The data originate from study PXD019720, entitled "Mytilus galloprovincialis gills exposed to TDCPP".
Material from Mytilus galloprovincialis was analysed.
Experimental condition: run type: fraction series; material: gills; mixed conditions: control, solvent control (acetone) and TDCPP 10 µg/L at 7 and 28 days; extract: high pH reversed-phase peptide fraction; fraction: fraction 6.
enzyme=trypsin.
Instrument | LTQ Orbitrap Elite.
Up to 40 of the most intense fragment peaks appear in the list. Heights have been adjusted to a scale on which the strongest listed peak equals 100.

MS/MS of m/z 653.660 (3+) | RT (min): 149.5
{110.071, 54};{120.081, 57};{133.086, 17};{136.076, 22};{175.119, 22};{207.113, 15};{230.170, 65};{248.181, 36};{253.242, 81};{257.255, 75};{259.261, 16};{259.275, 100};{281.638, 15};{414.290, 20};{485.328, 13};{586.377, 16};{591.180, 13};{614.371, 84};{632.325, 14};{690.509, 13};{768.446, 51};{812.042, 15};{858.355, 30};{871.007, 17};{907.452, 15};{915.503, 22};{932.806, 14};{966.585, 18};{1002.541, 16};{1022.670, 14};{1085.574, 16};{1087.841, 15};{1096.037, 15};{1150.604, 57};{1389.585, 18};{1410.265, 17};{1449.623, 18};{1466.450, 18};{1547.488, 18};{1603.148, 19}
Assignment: (tmt)-AIAEPGFSVAYASMC(cam)R (confidence 99%)
Mods: a TMT 6/10/11-plex tag on the N-terminus and carbamidomethylation on C15; Formula: C83[13C]4H136N21[15N]O25S2; Intensity explained: 36%; Cleavages seen: 8 of 15; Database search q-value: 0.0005; Measured neutral mass: 1957.958 Da
Fragment annotation: 175.119 (y1) | 858.355 (y7) | 414.290 (b2) | 485.328 (b3) | 614.371 (b4) | 768.446 (b6) | 915.503 (b7) | 1002.541 (b8) | 586.377 (a4) | 120.081 (imm. F) | 136.076 (imm. Y) | 230.170 (cleaved tag)